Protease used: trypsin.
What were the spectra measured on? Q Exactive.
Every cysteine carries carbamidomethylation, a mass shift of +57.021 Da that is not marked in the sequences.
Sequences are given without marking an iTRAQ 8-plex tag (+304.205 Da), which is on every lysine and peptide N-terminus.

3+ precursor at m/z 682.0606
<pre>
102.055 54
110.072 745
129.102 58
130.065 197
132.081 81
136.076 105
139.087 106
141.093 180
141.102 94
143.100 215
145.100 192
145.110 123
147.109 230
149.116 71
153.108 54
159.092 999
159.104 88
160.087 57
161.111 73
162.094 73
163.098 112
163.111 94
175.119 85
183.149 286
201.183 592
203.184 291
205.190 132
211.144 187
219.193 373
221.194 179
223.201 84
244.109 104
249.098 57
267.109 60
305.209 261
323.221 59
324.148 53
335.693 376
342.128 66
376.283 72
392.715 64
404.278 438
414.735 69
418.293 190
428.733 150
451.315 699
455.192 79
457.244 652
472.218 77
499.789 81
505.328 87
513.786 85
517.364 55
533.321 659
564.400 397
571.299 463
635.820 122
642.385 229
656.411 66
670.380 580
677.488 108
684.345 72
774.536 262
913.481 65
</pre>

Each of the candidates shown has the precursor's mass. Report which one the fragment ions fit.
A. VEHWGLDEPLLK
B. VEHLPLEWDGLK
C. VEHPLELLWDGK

A, namely VEHWGLDEPLLK. Matched b and y ion counts: 15 for A, 6 for B and 5 for C.

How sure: 0.99
Ions assigned: immonium E at 102.055, immonium H at 110.072, immonium W at 159.092, int. PL-CO at 183.149, int. PL at 211.144, int. WG at 244.109, int. EH-H2O at 249.098, int. EH at 267.109, tag ion at 305.209, b3 2+ at 335.693, int. DEP at 342.128, a1 at 376.283, b1 at 404.278, b4 2+ at 428.733, y1 at 451.315, b5 2+ at 457.244, int. WGLD at 472.218, a2 at 505.328, b6 2+ at 513.786, b2 at 533.321, y2 at 564.400, b7 2+ at 571.299, b8 2+ at 635.820, a3 at 642.385, b3 at 670.380, y3 at 677.488, b9 2+ at 684.345, y4 at 774.536, b5 at 913.481